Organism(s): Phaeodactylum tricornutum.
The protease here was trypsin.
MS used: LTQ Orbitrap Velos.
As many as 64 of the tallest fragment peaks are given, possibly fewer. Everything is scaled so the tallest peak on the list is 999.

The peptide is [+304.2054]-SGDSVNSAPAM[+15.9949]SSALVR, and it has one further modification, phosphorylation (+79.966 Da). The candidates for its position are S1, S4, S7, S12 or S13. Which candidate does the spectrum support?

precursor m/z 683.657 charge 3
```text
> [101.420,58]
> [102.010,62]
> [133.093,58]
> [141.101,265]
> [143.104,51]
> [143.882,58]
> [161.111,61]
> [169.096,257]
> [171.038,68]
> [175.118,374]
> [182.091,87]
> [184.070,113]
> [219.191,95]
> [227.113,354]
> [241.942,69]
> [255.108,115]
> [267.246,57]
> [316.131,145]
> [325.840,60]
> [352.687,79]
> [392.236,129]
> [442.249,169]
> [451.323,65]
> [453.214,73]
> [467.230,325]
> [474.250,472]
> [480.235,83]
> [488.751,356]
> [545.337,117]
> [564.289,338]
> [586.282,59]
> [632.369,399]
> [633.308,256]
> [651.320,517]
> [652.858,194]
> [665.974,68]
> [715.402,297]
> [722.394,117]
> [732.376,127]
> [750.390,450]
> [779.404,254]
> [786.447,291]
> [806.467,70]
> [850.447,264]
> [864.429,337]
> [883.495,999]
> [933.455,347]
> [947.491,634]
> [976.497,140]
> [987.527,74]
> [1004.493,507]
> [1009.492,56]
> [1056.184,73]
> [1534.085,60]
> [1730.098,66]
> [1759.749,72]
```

The site is S7: [+304.2054]-SGDSVNS[+79.9663]APAM[+15.9949]SSALVR. The modification must be on S7, not on S4, to fit b5 at 750.390 and b6 at 864.429. Modification at S7 explains y9^2+ at 474.250, y6 at 632.369 and y9 at 947.491; modification at S12 does not. b3 at 564.289, b5 at 750.390 and b6 at 864.429 can be matched with the modification on S7, but not with it on S1.

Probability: 99%
Annotation:
883.495 y9-64
947.491 y9
651.320 b4
1004.493 b8-98
474.250 y9^2+
750.390 b5
632.369 y6
175.118 y1
933.455 b7-98
564.289 b3
864.429 b6
715.402 y7-64
786.447 y8-64
141.101 int AP-28
850.447 y8
169.096 int AP
633.308 b4-18
779.404 y7
442.249 y9-64^2+
316.131 int PAM[+15.9949]
732.376 b5-18
545.337 y5
722.394 a5